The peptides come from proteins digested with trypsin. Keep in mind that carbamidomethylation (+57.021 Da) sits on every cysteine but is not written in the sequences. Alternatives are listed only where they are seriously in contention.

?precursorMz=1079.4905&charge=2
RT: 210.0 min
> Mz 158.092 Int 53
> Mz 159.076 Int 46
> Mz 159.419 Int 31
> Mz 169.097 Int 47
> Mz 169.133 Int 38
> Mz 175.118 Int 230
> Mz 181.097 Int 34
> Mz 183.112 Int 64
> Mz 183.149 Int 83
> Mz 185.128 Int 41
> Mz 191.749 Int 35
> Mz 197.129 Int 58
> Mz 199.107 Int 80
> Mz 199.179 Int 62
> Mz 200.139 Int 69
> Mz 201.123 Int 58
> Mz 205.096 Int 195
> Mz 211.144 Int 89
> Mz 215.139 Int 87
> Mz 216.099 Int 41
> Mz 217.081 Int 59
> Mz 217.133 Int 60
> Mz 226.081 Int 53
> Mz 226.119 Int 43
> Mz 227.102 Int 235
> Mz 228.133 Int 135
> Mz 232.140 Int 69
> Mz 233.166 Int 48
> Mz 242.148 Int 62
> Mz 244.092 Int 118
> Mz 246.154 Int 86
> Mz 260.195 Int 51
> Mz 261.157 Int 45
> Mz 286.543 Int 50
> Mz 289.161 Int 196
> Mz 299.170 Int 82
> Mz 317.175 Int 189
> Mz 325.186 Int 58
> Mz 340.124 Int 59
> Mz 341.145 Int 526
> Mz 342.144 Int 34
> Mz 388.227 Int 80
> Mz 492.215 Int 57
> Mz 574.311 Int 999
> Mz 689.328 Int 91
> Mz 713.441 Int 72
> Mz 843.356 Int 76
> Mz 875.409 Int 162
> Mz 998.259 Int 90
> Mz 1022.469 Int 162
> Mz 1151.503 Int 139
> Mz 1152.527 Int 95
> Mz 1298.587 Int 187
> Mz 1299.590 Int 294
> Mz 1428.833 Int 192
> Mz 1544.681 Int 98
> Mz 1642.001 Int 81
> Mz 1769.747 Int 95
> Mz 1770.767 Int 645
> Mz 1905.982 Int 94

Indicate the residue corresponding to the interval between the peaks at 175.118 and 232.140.
Spacing 57.022 -> glycine (G), residue mass 57.021.

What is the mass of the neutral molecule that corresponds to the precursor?
Applying (m/z − 1.00728) × 2 yields 2156.966 Da.

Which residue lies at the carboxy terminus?
R, that is, arginine.

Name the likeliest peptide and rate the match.
FGIAPENMFEFWDWVGGR
Assignment confidence: 0.99
Alternatives: nothing close

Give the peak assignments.
158.092 y1-NH3, 169.097 int. AP, 175.118 y1, 185.128 int. IA, 199.107 int. PE-CO, 205.096 b2, 216.099 int. EN-CO, 226.081 int. EN-H2O, 227.102 int. PE, 232.140 y2, 242.148 int. GIA, 244.092 int. EN, 289.161 y3, 341.145 int. PEN, 388.227 y4, 574.311 y5, 689.328 y6, 843.356 b8-NH3, 875.409 y7, 1022.469 y8, 1151.503 y9, 1298.587 y10, 1299.590 y10 M+1, 1769.747 y14, 1770.767 b14

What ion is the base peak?
At m/z 574.311: y5, corresponding to the last 5 residues (WVGGR), charge 1+.

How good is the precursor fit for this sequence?
A theoretical m/z of 1079.4962 puts the error at -5.3 ppm.

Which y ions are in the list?
y1, y2, y3, y4, y5, y6, y7, y8, y9, y10 and y14.